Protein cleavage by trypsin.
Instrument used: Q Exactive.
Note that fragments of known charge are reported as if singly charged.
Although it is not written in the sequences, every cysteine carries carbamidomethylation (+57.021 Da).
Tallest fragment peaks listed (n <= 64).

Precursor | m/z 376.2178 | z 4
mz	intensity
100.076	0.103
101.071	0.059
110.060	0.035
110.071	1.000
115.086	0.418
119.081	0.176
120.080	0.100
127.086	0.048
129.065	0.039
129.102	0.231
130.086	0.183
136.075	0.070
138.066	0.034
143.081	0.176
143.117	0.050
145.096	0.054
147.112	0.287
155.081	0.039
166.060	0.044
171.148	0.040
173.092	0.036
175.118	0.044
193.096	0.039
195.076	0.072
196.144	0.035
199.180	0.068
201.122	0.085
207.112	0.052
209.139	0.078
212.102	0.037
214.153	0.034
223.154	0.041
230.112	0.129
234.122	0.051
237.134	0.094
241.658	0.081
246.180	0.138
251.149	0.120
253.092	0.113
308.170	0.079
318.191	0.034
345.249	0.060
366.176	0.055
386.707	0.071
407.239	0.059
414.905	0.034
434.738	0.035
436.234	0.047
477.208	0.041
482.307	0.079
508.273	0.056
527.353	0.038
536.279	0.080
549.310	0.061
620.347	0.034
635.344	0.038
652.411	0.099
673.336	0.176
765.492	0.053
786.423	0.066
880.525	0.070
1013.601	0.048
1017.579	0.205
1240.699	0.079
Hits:
1. AATQLHDIGLHVVK (99%)
Elemental formula: C67H112N20O19; Mass error: +0.6 ppm; Intensity explained: 65%; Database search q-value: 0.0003; Residues whose order the peaks leave open: T3-L5, G9-L10
Marked peaks: 101.071 [immonium Q], 110.071 [immonium H], 115.086 [a2], 129.102 [y1-H2O], 130.086 [y1-NH3], 143.081 [b2], 145.096 [int. AT-CO], 147.112 [y1], 155.081 [int. AT-H2O], 173.092 [int. AT], 209.139 [int. HV-CO], 212.102 [int. TQ-H2O], 223.154 [int. LH-CO], 230.112 [int. TQ], 237.134 [int. HV], 241.658 [y4++], 246.180 [y2], 251.149 [int. LH], 253.092 [int. HD], 308.170 [int. GLH], 345.249 [y3], 366.176 [int. LHD], 407.239 [int. GLHV], 482.307 [y4], 652.411 [y6], 765.492 [y7], 880.525 [y8], 1017.579 [y9]